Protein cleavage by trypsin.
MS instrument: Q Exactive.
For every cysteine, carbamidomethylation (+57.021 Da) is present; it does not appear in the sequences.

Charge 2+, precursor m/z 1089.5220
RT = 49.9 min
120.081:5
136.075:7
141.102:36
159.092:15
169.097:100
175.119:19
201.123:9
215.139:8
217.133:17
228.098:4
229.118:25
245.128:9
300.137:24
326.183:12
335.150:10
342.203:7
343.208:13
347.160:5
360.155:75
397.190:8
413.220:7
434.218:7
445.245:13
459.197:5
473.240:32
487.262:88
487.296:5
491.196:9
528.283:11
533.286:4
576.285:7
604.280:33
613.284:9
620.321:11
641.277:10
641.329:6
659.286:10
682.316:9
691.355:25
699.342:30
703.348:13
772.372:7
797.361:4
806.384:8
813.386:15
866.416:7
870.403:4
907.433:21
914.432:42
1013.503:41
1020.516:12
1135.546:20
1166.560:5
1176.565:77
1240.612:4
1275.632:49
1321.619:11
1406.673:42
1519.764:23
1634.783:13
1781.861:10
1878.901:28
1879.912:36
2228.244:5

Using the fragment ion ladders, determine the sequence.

Charge 2+ and m/z 1089.5220 put the neutral mass of the precursor at 2177.029 Da.

Stepping through the y ions from the C-terminus, beginning from water plus a proton (19.018):
y1 175.119: +156.101 = R
y3 343.208: +168.089 = possibly A + P (order not shown)
y5 487.262: +144.054 = possibly G + S (order not shown)
y7 699.342: +212.080 = possibly D + P (order not shown)
y8 813.386: +114.044 = N
y9 914.432: +101.046 = T
y10 1013.503: +99.071 = V
y11 1176.565: +163.062 = Y
y12 1275.632: +99.067 = V
y13 1406.673: +131.041 = M
y14 1519.764: +113.091 = L/I
y15 1634.783: +115.019 = D
y16 1781.861: +147.078 = F
y17 1878.901: +97.040 = P
How far from the last y ion to MH+? 299.14 = an unassigned stretch

b series, N-terminal end first, starting from the mass of a proton (1.007):
b2 169.097: +168.090 = possibly A + P (order not shown)
b3 300.137: +131.040 = M
b4 397.190: +97.053 = P
b6 659.286: +262.096 = possibly D + F, or M + M (order not shown)
b7 772.372: +113.086 = L/I

That gives [gap 168.090]MPFDLMVYVTN[gap 212.080][gap 144.054][gap 168.089]R; these steps do not settle the rest. Leu and Ile weigh the same, so both are written L.

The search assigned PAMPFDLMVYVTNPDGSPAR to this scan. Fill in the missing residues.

Gap 168.090 -> PA (168.090)
Gap 212.080 -> PD (212.080)
Gap 144.054 -> GS (144.053)
Gap 168.089 -> PA (168.090)
Peptide mass: 2177.029 Da (calculated).

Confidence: 0.99
Fragment ions:
y1: 175.119
y3: 343.208
y5: 487.262
y7: 699.342
y8: 813.386
y9: 914.432
y10: 1013.503
y11: 1176.565
y12: 1275.632
y13: 1406.673
y14: 1519.764
y15: 1634.783
y16: 1781.861
y17: 1878.901
b2: 169.097
b3: 300.137
b4: 397.190
b6: 659.286
b7: 772.372
y3-NH3: 326.183
y7-NH3: 682.316
b6-H2O: 641.277
a2: 141.102
internal-VT: 201.123
internal-PF-CO: 217.133
internal-DL: 229.118
internal-PF: 245.128
internal-PFD: 360.155
internal-PFDL: 473.240
internal-MPFD: 491.196
internal-PFDLM: 604.280
internal-PFDLMV: 703.348
Imm-F: 120.081
Imm-Y: 136.075
y17 isotope: 1879.912